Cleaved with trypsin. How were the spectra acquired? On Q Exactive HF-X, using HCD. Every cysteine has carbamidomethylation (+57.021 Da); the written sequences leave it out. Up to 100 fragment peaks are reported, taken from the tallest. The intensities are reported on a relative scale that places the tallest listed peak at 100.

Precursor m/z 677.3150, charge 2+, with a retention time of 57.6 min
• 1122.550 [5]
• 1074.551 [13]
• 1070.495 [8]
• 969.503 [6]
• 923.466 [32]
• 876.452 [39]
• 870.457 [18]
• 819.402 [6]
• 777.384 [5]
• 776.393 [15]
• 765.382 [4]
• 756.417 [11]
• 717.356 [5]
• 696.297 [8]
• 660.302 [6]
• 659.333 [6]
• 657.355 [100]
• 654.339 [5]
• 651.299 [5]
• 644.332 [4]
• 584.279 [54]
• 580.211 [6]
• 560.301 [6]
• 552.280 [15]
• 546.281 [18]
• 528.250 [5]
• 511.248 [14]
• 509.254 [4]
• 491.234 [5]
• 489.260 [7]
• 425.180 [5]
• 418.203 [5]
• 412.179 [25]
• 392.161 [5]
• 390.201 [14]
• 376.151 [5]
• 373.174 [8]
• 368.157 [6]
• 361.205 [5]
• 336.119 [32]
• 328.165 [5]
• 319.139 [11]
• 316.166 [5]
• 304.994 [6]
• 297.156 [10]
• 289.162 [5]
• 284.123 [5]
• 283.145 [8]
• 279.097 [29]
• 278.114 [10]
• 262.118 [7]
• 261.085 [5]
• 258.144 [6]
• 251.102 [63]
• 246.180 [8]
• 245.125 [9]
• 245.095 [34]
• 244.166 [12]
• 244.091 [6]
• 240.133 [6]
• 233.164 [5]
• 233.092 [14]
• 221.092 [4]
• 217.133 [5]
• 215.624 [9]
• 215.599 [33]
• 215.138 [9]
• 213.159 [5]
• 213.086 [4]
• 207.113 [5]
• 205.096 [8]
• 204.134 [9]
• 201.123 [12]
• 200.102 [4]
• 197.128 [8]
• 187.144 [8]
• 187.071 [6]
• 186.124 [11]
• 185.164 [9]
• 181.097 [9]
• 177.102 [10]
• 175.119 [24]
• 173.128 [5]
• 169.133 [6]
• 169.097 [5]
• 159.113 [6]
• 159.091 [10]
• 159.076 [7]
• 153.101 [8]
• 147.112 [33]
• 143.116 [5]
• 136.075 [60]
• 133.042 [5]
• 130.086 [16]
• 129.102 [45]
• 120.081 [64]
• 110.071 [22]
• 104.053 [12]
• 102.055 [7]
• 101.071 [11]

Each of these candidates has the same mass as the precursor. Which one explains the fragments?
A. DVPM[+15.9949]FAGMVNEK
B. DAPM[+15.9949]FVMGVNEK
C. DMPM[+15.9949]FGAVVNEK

B
Tally of matched b and y ions: 3 for A, 10 for B and 3 for C.

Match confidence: near certain, 99%
Annotation: imm(E) = 102.055; imm(M) = 104.053; imm(F) = 120.081; y1-H2O = 129.102; y1-NH3 = 130.086; y1 = 147.112; a2 = 159.076; b2 = 187.071; y2-H2O = 258.144; b3 = 284.123; y3-NH3 = 373.174; y3 = 390.201; PM[+15.9949]F internal = 392.161; y4 = 489.260; PM[+15.9949]FV internal = 491.234; y5 = 546.281; y10-CH4SO^2 = 552.280; y10^2 = 584.279; y6-NH3 = 660.302; y7 = 776.393; y8 = 923.466; y9 = 1070.495